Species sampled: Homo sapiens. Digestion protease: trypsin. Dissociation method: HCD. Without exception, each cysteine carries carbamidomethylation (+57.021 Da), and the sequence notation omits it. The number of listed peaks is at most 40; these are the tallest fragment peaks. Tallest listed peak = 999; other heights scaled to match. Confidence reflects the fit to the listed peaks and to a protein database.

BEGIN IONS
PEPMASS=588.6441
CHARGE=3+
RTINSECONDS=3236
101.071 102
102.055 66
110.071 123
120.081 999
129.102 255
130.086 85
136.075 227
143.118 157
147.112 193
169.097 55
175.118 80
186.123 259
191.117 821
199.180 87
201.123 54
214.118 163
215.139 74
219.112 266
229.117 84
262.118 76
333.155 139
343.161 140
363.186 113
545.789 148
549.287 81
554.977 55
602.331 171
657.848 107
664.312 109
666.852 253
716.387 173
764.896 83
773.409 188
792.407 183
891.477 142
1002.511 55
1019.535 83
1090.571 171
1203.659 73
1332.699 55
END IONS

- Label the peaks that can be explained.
  y1+ 147.112, y3+ 363.186, y5+ 549.287, y6+ 664.312, y7+ 792.407, y8+ 891.477, y9+ 1019.535, y10+ 1090.571, y10++ 545.789, y11+ 1203.659, y11++ 602.331, y12+ 1332.699, y12++ 666.852, y13++ 716.387, y14++ 773.409, b2+ 219.112, b3+ 333.155, y1-H2O+ 129.102, y1-NH3+ 130.086, y9-NH3+ 1002.511, y12-H2O++ 657.848, y14-NH3++ 764.896, a2+ 191.117, internal NV-CO 186.123, internal VE-CO 201.123, internal NV 214.118, internal VE 229.117, internal FN 262.118, internal NVE 343.161, immonium Q 101.071, immonium E 102.055, immonium F 120.081

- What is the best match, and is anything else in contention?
  AFNVELAQVKDSVSEK
Match confidence: 99%
Other possibilities: none in contention

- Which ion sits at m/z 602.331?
  That peak, m/z 602.331, is y11++: the last 11 residues (LAQVKDSVSEK), charge 2+.

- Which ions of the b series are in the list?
  b2 and b3.